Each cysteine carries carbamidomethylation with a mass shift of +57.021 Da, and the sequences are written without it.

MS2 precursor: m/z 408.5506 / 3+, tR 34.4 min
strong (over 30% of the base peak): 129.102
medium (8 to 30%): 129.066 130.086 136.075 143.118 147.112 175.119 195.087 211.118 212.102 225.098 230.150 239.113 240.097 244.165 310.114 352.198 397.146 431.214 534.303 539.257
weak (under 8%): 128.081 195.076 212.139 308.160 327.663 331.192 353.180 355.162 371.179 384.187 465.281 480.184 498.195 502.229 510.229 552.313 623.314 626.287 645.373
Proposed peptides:
* QQLLSHGDTKP (0.90)
Calculated mass: 1222.6306 Da
Explained intensity: 25%
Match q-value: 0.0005
Organism: Homo sapiens
Observed mass: 1222.630 Da
Residues the ladder does not order: Q1-L4, H6-T9, K10-P11
Peak annotations:
* 244.165 = y2
* 327.663 = y6 2+
* 371.179 = y7 2+
* 239.113 = b2-H2O
* 240.097 = b2-NH3
* 352.198 = b3-H2O
* 353.180 = b3-NH3
* 465.281 = b4-H2O
* 552.313 = b5-H2O
* 431.214 = b8-H2O 2+
* 310.114 = int(HGD)
* 397.146 = int(SHGD)

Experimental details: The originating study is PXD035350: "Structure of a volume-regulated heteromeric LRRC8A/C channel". Organisms in this study: Homo sapiens and Mus musculus. Digestion was done with trypsin. The mass spectrometer was Orbitrap Exploris 480.